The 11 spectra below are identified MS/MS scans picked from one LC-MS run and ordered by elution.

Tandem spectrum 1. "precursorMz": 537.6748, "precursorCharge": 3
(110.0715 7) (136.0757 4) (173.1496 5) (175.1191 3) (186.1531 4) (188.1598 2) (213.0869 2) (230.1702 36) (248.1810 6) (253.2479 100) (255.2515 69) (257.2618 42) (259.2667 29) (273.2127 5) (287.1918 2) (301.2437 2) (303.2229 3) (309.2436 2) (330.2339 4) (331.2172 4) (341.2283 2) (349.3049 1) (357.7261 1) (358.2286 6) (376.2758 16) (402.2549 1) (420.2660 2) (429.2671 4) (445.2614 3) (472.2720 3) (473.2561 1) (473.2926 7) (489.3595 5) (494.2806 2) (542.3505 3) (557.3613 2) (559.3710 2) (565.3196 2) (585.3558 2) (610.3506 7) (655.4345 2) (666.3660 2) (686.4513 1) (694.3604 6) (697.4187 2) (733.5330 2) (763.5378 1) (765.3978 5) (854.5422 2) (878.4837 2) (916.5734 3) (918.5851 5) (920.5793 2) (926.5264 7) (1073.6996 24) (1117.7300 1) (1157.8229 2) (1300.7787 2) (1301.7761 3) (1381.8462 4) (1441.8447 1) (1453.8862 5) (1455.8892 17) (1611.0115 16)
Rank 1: [+229.1629]-TYAEAIK[+229.1629]K[+229.1629] (0.90)
Modifications: a TMT 6/10/11-plex tag on the N-terminus, a TMT 6/10/11-plex tag on K7 and a TMT 6/10/11-plex tag on K8
Peaks accounted for:
y1 376.2758
y2 733.5330
y6 1117.7300
y6^2+ 559.3710
b1 331.2172
b2 494.2806
b3 565.3196
b4 694.3604
b5 765.3978
b6 878.4837
a1 303.2229
a4 666.3660
precursor 1611.0115
immonium Y 136.0757
intact tag 230.1702

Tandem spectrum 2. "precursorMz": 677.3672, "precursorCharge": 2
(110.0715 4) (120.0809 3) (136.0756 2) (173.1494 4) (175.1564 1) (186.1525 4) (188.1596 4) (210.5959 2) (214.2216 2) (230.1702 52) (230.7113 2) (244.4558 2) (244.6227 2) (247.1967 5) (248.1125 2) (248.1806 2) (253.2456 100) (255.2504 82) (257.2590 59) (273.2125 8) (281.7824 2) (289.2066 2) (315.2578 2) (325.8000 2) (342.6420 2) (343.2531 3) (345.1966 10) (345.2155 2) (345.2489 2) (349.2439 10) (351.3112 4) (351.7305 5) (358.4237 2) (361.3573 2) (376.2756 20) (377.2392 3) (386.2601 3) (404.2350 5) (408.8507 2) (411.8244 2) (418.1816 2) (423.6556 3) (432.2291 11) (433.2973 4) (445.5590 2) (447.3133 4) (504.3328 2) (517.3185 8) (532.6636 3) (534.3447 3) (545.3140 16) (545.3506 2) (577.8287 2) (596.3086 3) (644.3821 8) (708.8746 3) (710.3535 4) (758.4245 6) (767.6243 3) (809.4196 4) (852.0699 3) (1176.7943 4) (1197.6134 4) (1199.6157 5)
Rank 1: [+229.1629]-DSLVNC[+45.9877]AK[+229.1629] (0.90)
Peaks accounted for:
y1 376.2756
y2 447.3133
y3 596.3086
y4 710.3535
y5 809.4196
b1 345.1966
b2 432.2291
b3 545.3140
b4 644.3821
b5 758.4245
a2 404.2350
a3 517.3185
intact tag 230.1702

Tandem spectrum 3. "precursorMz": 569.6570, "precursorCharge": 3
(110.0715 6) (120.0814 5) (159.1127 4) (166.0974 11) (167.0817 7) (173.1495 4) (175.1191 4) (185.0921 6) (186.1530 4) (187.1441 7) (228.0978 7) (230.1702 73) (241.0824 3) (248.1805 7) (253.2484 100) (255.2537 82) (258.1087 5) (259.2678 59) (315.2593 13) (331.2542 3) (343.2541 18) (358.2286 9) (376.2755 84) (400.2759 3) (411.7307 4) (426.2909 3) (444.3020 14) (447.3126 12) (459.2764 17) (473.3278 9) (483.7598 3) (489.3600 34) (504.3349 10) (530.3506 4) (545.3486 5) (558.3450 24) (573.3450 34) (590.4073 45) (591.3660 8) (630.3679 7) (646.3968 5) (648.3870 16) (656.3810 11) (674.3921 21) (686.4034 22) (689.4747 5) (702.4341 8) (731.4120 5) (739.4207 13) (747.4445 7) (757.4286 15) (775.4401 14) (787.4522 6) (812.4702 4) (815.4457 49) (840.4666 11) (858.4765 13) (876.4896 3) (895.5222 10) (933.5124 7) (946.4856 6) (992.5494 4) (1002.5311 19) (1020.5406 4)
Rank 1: [+229.1629]-QTVQEMLGSGAK[+229.1629] (0.99)
Modifications: a TMT 6/10/11-plex tag on the N-terminus and a TMT 6/10/11-plex tag on K12
Peaks accounted for:
y1 376.2755
y2 447.3126
y3 504.3349
y4 591.3660
y5 648.3870
b1 358.2286
b2 459.2764
b3 558.3450
b4 686.4034
b5 815.4457
b6 946.4856
a3 530.3506
a5 787.4522
intact tag 230.1702
Looks chimeric with: [+229.1629]-ITETTTGSVTLK[+229.1629]/3 at m/z 570.34, with b2 444.3020, y2 489.3600, b3 573.3450, y3 590.4073, b4 674.3921, y4 689.4747, b5 775.4401, b6 876.4896, b7 933.5124, b8 1020.5406

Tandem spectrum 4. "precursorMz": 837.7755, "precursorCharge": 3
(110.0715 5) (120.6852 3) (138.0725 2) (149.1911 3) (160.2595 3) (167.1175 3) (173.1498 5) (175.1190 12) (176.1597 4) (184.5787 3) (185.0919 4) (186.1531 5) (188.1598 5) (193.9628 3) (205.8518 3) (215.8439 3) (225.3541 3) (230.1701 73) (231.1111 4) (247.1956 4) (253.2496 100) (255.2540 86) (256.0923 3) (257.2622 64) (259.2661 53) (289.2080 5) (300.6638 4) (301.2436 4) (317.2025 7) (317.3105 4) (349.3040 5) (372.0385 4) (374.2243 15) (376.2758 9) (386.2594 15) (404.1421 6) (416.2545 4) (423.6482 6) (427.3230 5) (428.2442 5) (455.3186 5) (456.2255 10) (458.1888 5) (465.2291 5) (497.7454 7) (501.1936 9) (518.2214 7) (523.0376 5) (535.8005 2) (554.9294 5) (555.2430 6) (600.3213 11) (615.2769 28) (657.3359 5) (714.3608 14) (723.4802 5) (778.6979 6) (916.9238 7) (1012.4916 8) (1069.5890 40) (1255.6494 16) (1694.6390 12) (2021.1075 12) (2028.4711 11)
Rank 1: [+229.1629]-SGPEGGNTTLLGEPK[+229.1629]PPPC[+45.9877]R (0.90)
Peaks accounted for:
y1 175.1190
y4 518.2214
y5 615.2769
y7 1069.5890
y9 1255.6494
b1 317.2025
b2 374.2243
b4 600.3213
b5 657.3359
b6 714.3608
y3-17 404.1421
y4-17 501.1936
b9-18 1012.4916
a1 289.2080
intact tag 230.1701

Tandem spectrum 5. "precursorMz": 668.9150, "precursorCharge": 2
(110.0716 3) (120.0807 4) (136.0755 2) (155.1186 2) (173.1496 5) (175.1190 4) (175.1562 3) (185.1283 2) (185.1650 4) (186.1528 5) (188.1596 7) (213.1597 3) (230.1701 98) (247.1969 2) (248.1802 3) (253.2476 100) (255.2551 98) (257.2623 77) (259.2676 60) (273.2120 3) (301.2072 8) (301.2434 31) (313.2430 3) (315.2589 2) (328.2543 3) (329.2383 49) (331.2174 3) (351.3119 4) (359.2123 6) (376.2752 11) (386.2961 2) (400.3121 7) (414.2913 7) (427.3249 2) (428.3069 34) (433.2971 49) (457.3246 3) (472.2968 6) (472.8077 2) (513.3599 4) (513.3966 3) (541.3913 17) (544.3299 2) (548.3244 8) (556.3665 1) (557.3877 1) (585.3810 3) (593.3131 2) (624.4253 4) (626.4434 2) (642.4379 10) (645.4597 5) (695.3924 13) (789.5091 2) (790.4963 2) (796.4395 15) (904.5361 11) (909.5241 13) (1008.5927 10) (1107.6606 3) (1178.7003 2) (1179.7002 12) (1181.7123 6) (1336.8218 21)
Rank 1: [+229.1629]-VVLTFDGK[+229.1629] (0.99)
Modifications: a TMT 6/10/11-plex tag on the N-terminus and a TMT 6/10/11-plex tag on K8
Peaks accounted for:
y1 376.2752
y2 433.2971
y3 548.3244
y4 695.3924
y5 796.4395
y6 909.5241
y7 1008.5927
b1 329.2383
b2 428.3069
b3 541.3913
b4 642.4379
b5 789.5091
b6 904.5361
b4-18 624.4253
a1 301.2434
a2 400.3121
a3 513.3966
precursor 1336.8218
immonium F 120.0807
intact tag 230.1701

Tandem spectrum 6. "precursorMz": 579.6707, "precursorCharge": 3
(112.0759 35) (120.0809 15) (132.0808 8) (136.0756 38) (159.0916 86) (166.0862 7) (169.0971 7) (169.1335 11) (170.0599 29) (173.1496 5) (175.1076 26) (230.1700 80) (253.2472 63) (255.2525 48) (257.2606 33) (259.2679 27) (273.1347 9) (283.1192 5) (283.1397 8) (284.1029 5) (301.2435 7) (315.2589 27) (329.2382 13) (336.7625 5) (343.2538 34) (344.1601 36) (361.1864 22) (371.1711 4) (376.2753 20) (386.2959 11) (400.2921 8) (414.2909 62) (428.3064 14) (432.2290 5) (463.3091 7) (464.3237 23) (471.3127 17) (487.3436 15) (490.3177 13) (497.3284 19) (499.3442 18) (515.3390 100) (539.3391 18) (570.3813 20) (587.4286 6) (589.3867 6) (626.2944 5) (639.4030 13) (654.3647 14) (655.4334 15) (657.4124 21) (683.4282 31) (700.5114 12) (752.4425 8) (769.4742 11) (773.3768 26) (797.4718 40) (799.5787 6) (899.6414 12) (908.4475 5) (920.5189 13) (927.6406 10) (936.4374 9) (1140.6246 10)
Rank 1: [+229.1629]-K[+229.1629]LVQPPEGTYF (0.90)
Modifications: a TMT 6/10/11-plex tag on the N-terminus and a TMT 6/10/11-plex tag on K1
Peaks accounted for:
y1 166.0862
b1 587.4286
b2 700.5114
b3 799.5787
b3^2+ 400.2921
b4 927.6406
b4^2+ 464.3237
a4 899.6414
immonium F 120.0809
immonium Y 136.0756
intact tag 230.1700
Looks chimeric with: [+229.1629]-VVAASINPVDYK[+229.1629]/3 at m/z 578.68, with y1 376.2753, b2 428.3064, b3 499.3442, y2 539.3391, b4 570.3813, y3 654.3647, b5 657.4124

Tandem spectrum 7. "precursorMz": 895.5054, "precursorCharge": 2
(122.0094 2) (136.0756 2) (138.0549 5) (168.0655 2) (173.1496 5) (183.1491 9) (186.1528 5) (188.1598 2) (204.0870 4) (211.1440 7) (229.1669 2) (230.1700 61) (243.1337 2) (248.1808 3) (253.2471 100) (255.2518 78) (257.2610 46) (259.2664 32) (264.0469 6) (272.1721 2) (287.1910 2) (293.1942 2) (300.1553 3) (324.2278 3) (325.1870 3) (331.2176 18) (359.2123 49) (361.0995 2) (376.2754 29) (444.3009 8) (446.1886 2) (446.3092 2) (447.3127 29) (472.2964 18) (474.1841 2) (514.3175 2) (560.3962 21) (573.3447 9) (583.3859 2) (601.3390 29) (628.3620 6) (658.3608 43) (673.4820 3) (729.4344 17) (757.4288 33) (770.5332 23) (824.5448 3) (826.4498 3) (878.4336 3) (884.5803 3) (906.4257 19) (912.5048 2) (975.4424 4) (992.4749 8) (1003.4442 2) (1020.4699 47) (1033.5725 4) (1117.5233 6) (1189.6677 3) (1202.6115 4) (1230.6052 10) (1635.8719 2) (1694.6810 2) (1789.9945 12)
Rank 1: [+229.1629]-ELEGVC[+45.9877]NPIIAK[+229.1629] (0.90)
Peaks accounted for:
y1 376.2754
y2 447.3127
y3 560.3962
y4 673.4820
y5 770.5332
y6 884.5803
y7 1033.5725
y9 1189.6677
b1 359.2123
b2 472.2964
b3 601.3390
b4 658.3608
b5 757.4288
b6 906.4257
b7 1020.4699
b8 1117.5233
b9 1230.6052
b7-17 1003.4442
a1 331.2176
a2 444.3009
a3 573.3447
a5 729.4344
a6 878.4336
a7 992.4749
a9 1202.6115
precursor 1789.9945
internal PI-28 183.1491
internal PI 211.1440
internal LE 243.1337
internal C[+45.9877]N 264.0469
internal LEG 300.1553
internal PII 324.2278
internal NPI 325.1870
internal C[+45.9877]NP 361.0995
internal C[+45.9877]NPI 474.1841
intact tag 230.1700

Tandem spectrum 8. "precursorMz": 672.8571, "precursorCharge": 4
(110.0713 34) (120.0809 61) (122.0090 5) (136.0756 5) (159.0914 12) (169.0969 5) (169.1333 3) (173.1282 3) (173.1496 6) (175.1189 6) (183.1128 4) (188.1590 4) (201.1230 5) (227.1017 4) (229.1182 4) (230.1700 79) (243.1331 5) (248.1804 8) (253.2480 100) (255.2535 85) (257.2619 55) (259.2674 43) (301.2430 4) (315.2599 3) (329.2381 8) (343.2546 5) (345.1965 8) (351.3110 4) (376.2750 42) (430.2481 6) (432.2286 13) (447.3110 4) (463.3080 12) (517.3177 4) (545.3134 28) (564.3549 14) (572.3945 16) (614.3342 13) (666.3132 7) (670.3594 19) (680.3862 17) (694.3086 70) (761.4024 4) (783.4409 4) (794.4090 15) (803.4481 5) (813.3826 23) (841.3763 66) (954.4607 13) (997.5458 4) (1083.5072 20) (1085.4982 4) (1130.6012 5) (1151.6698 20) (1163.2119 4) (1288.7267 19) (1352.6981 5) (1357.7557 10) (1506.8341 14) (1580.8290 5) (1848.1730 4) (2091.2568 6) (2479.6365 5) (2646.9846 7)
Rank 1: [+229.1629]-DSLC[+45.9877]FIEVFAHK[+229.1629]DDTSK[+229.1629] (0.90)
Peaks accounted for:
y1 376.2750
y2 463.3080
y3 564.3549
y5 794.4090
y6 1151.6698
y7 1288.7267
y7^3+ 430.2481
y8^2+ 680.3862
y9 1506.8341
y10^2+ 803.4481
b1 345.1965
b2 432.2286
b3 545.3134
b4 694.3086
b5 841.3763
b6 954.4607
b7 1083.5072
a3 517.3177
a4 666.3132
a5 813.3826
internal SL-28 173.1282
internal SL-18 183.1128
internal SL 201.1230
internal EV 229.1182
internal IE 243.1331
immonium H 110.0713
immonium F 120.0809
intact tag 230.1700

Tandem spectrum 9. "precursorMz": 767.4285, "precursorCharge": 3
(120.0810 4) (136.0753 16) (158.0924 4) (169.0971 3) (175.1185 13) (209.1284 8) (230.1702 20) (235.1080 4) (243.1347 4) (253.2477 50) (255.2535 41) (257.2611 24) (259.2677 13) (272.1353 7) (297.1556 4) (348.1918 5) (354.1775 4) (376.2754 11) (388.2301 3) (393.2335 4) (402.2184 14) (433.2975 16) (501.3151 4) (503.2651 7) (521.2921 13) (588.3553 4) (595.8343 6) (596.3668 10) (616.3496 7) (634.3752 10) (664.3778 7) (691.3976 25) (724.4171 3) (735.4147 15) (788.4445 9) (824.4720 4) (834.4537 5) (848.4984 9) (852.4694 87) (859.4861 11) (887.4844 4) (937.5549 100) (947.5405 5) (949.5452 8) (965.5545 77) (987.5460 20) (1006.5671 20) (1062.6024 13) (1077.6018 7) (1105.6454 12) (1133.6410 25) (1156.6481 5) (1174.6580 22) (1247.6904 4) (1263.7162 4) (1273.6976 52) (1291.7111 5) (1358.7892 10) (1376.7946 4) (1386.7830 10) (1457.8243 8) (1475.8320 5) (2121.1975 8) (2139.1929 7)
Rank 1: [+229.1629]-YQIGPAQIEALYQYGK[+229.1629] (0.99)
Modifications: a TMT 6/10/11-plex tag on the N-terminus and a TMT 6/10/11-plex tag on K16
Peaks accounted for:
y1 376.2754
y2 433.2975
y4 724.4171
y5 887.4844
b1 393.2335
b2 521.2921
b3 634.3752
b4 691.3976
b5 788.4445
b6 859.4861
b7 987.5460
immonium Y 136.0753
intact tag 230.1702

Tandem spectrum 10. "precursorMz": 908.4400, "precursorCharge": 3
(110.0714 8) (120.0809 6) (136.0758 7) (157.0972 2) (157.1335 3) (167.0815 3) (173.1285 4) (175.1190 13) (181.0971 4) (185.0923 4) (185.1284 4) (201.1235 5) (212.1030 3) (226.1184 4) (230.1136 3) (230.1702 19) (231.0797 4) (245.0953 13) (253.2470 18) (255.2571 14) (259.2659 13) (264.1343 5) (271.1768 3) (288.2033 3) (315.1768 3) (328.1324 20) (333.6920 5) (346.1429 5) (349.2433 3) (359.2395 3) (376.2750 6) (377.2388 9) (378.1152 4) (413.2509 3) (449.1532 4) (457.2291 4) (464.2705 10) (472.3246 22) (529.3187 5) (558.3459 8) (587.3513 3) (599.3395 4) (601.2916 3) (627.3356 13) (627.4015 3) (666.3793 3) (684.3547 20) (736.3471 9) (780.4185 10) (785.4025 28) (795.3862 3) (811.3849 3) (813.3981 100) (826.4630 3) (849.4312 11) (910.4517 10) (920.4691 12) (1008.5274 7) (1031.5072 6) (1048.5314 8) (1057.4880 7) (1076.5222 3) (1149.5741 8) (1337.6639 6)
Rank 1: [+229.1629]-FSYGEPM[+15.9949]TVESTTQALC[+45.9877]DLALR (0.90)
Peaks accounted for:
y1 175.1190
y2 288.2033
y3 359.2395
y4 472.3246
y5 587.3513
y6 736.3471
y7 849.4312
y8 920.4691
y9 1048.5314
y10 1149.5741
y12 1337.6639
b1 377.2388
b2 464.2705
b3 627.3356
b4 684.3547
b5 813.3981
b6 910.4517
b7 1057.4880
y2-17 271.1768
y9-17 1031.5072
b5-18 795.3862
a1 349.2433
a3 599.3395
a5 785.4025
internal AL-28 157.1335
internal TV-28 173.1285
internal AL 185.1284
internal TV 201.1235
internal TQ-18 212.1030
internal TQ 230.1136
internal PM[+15.9949] 245.0953
internal PM[+15.9949]T-18 328.1324
internal PM[+15.9949]T 346.1429
internal LC[+45.9877]D 378.1152
internal ALC[+45.9877]D 449.1532
immonium F 120.0809
immonium Y 136.0758
intact tag 230.1702

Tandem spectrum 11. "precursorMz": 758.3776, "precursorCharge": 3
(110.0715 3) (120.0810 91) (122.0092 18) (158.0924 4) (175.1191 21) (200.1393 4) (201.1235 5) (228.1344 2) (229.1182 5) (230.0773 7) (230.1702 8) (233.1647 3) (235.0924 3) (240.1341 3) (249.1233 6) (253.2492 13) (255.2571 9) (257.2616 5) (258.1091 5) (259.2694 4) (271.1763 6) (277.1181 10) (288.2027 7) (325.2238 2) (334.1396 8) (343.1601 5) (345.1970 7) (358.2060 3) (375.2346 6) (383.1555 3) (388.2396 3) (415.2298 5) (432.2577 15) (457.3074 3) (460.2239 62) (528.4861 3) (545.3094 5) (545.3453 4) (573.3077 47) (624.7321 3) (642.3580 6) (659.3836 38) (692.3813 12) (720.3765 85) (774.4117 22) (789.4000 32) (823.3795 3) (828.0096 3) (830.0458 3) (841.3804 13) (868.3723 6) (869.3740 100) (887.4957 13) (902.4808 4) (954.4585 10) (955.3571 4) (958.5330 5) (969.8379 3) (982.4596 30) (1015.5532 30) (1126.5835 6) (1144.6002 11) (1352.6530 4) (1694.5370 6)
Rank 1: [+229.1629]-DDIFC[+45.9877]LFEGALDNLGSLR (0.90)
Peaks accounted for:
y1 175.1191
y2 288.2027
y3 375.2346
y4 432.2577
y5 545.3453
y6 659.3836
y7 774.4117
y8 887.4957
y9 958.5330
y10 1015.5532
y11 1144.6002
b1 345.1970
b2 460.2239
b3 573.3077
b4 720.3765
b5 869.3740
b6 982.4596
y1-17 158.0924
y2-17 271.1763
y3-17 358.2060
y4-17 415.2298
y6-17 642.3580
y11-18 1126.5835
a3 545.3094
a4 692.3813
a5 841.3804
a6 954.4585
internal NL-28 200.1393
internal SL 201.1235
internal NL 228.1344
internal DI 229.1182
internal DN 230.0773
internal FE-28 249.1233
internal EGA 258.1091
internal FE 277.1181
internal FEG 334.1396
internal LDN 343.1601
immonium F 120.0810
intact tag 230.1702

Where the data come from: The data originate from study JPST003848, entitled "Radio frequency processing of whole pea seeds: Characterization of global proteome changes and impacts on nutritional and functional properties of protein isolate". The origin of the sample is Lathyrus oleraceus subsp. oleraceus. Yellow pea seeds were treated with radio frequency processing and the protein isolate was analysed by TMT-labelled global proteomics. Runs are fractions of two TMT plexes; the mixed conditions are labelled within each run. Recorded for this sample: material: seed protein isolate. The protease here was trypsin. Instrument | Q Exactive.